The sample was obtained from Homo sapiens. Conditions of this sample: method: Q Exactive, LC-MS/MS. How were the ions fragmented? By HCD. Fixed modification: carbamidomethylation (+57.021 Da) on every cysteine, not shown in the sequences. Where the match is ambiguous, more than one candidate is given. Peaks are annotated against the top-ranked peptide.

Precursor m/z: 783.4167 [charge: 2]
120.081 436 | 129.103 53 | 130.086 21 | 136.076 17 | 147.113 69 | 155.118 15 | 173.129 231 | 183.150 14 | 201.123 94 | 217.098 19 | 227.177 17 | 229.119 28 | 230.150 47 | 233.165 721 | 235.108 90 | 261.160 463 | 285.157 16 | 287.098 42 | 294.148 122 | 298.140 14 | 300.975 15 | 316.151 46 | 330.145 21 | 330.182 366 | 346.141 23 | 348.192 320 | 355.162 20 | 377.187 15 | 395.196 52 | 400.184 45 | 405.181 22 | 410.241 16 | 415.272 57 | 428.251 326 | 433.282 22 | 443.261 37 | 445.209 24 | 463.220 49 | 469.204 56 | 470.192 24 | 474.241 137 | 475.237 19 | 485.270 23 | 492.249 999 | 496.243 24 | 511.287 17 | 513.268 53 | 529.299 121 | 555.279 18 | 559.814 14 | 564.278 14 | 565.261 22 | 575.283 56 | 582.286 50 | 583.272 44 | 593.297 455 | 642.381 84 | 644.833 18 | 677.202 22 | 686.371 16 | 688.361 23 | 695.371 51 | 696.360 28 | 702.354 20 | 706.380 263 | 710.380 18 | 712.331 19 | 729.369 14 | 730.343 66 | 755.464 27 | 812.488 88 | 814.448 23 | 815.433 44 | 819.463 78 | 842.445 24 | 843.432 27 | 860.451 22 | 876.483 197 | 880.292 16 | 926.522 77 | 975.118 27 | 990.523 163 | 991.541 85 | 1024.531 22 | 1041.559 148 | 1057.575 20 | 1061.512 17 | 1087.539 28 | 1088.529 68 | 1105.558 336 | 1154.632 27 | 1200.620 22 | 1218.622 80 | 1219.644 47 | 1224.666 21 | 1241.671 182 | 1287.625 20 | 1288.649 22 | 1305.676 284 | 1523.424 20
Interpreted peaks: [(120.08, "immonium F"), (129.10, "y1-H2O"), (130.09, "y1-NH3"), (147.11, "y1"), (173.13, "internal-SI-CO"), (201.12, "internal-SI"), (217.10, "internal-FS-H2O"), (227.18, "internal-LL"), (229.12, "internal-ID"), (230.15, "y2-CH4SO"), (233.17, "a2"), (235.11, "internal-FS"), (261.16, "b2"), (285.16, "internal-NGL"), (287.10, "internal-DNG"), (294.15, "y2"), (298.14, "internal-SID-H2O"), (316.15, "internal-SID"), (330.18, "b3-H2O"), (346.14, "internal-PTM(+15.99)"), (348.19, "b3"), (377.19, "y3-H2O"), (395.20, "y3"), (400.18, "internal-IDNG"), (410.24, "y7++"), (428.25, "y4-CH4SO"), (443.26, "b4-H2O"), (463.22, "internal-FSID"), (474.24, "y4-H2O"), (492.25, "y4"), (529.30, "y5-CH4SO"), (575.28, "y5-H2O"), (593.30, "y5"), (642.38, "y6-CH4SO"), (644.83, "y12-NH3++"), (706.38, "y6"), (730.34, "b7-NH3"), (755.46, "y7-CH4SO"), (812.49, "y8-CH4SO"), (819.46, "y7"), (842.45, "b8-H2O"), (843.43, "b8-NH3"), (860.45, "b8"), (876.48, "y8"), (990.52, "y9"), (1041.56, "y10-CH4SO"), (1087.54, "y10-H2O"), (1088.53, "y10-NH3"), (1105.56, "y10"), (1200.62, "y11-H2O"), (1241.67, "y12-CH4SO"), (1288.65, "y12-NH3"), (1305.68, "y12")]
Suggested sequence: LFSIDNGLLTPTM(+15.99)K (firm, 99%)
Modified residues: oxidation on M13
Formula: C70H116N16O22S
Calculated mass: 1564.8171 Da
Precursor error: +1.1 ppm
Matched intensity: 85%
Bond coverage: 12 of 13
Protein: Long-chain-fatty-acid--CoA ligase 1 (ACSL1, P33121)
Order taken from the database: L1-F2